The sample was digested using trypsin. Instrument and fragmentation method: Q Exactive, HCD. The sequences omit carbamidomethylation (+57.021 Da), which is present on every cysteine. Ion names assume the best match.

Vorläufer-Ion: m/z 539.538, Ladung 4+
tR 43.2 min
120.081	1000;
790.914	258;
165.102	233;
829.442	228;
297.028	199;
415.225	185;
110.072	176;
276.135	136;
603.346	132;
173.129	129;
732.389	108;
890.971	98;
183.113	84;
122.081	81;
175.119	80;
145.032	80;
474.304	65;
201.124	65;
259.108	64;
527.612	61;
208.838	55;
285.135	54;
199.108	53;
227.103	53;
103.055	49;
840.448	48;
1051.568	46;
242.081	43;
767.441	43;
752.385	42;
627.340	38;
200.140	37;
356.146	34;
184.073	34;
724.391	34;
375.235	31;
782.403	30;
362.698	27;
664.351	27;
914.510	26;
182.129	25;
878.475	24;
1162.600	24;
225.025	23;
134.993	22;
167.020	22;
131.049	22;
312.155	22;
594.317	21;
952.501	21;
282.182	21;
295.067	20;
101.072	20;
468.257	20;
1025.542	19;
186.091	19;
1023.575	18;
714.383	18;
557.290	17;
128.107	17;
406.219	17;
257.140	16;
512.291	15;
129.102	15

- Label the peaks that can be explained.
  101.072,imm. Q
110.072,imm. H
120.081,imm. F
173.129,int. VT-CO
175.119,y1
183.113,int. VT-H2O
199.108,int. PE-CO
201.124,int. VT
227.103,int. PE
257.140,int. FH-CO
259.108,b2-NH3
276.135,b2
285.135,int. FH
356.146,int. PEE
375.235,y3
406.219,y7-H2O++
415.225,y7++
468.257,int. PVRD
474.304,y4
527.612,y13+++
557.290,y9++
603.346,y5
627.340,y16+++
714.383,y6-H2O
732.389,y6
752.385,int. PVRDFH
782.403,y13-NH3++
790.914,y13++
829.442,y7
840.448,y14++
1025.542,b9-NH3

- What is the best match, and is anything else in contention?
  FQVTVPVRDFHPEEVTVR - very strong, 99%

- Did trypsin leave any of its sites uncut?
  The number of missed sites is 1: after R8.

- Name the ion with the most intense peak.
  The peak at m/z 120.081 comes from imm. F, that is, the immonium ion of phenylalanine.

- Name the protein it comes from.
  SHSP domain-containing protein (BOX15_Mlig011207g2, A0A267EKQ7), residues 180 to 197.